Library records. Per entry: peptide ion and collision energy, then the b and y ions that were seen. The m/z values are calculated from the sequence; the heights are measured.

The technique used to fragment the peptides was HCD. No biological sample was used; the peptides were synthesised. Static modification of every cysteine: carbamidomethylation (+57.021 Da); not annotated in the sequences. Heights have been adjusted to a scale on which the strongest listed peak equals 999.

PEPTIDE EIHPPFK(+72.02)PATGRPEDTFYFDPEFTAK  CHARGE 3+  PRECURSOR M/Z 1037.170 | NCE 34
147.113	196	y1
218.150	193	y2
243.134	21	b2
319.198	320	y3
380.193	920	b3
466.266	219	y4
477.246	30	b4
595.309	30	y5
692.361	999	y6
807.388	98	y7
872.936	21	b15^2
921.483	34	b7
923.460	18	b16^2
954.457	25	y8
996.994	55	b17^2
1010.968	35	y17^2
1078.526	40	b18^2
1095.013	96	y19^2
1152.060	34	b19^2
1195.071	40	y20^2
1209.574	138	b20^2
1258.100	18	b21^2
1268.605	74	y21^2
1317.132	93	y22^2
1322.621	36	b22^2
1365.636	361	y11
1365.658	361	y23^2
1480.663	28	y12

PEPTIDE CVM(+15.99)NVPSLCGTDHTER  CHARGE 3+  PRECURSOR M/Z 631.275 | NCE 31
175.119	999	y1
271.638	11	y4^2
304.162	135	y2
405.209	176	y3
542.268	346	y4
657.295	118	y5
758.343	284	y6
815.364	239	y7

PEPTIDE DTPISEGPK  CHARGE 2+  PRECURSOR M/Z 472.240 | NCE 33
147.113	149	y1
217.082	44	b2
244.166	68	y2
301.187	999	y3
314.135	9	b3
364.203	7	y7^2
430.230	44	y4
514.251	64	b5
517.262	282	y5
630.346	300	y6

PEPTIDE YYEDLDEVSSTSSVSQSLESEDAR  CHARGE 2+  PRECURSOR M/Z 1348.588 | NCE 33
175.119	189	y1
246.156	999	y2
327.134	333	b2
361.183	124	y3
456.177	144	b3
571.203	198	b4
577.258	343	y5
684.288	81	b5
706.300	215	y6
799.314	128	b6
906.416	256	y8
1121.507	408	y10
1220.575	91	y11
1307.607	167	y12
1394.639	212	y13
1495.687	120	y14
1582.719	119	y15
1669.751	349	y16

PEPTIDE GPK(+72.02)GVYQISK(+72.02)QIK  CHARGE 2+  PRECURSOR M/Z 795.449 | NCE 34
147.113	172	y1
155.081	150	b2
260.197	85	y2
355.198	999	b3
388.255	121	y3
412.219	308	b4
511.287	210	b5
588.372	139	y4
674.351	80	b6
675.404	491	y5
766.938	51	y12^2
788.488	222	y6
915.493	52	b8
916.546	218	y7
1079.609	757	y8
1178.678	89	y9
1235.699	697	y10
1435.816	121	y11

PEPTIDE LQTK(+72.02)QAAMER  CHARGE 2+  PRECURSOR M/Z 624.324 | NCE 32
175.119	999	y1
242.150	443	b2
289.142	37	y5^2
304.162	77	y2
336.190	109	b5^2
343.198	495	b3
435.202	167	y3
503.753	33	y8^2
506.239	79	y4
543.314	346	b4
567.782	20	y9^2
577.276	156	y5
705.335	373	y6
905.451	157	y7
1006.499	762	y8
1073.530	7	b9
1134.557	56	y9

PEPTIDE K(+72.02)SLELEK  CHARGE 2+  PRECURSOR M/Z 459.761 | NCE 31
147.113	946	y1
265.645	7	b4^2
276.155	221	y2
288.155	219	b2
389.239	174	y3
401.239	137	b3
518.282	166	y4
530.282	66	b4
631.366	436	y5
643.366	26	b5
718.398	999	y6
772.409	5	b6

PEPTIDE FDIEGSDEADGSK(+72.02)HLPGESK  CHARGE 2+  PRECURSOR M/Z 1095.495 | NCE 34
147.113	86	y1
234.145	179	y2
263.103	310	b2
376.187	99	b3
420.209	117	y4
517.262	999	y5
630.346	215	y6
767.405	104	y7
1111.574	128	y10
1226.601	119	y11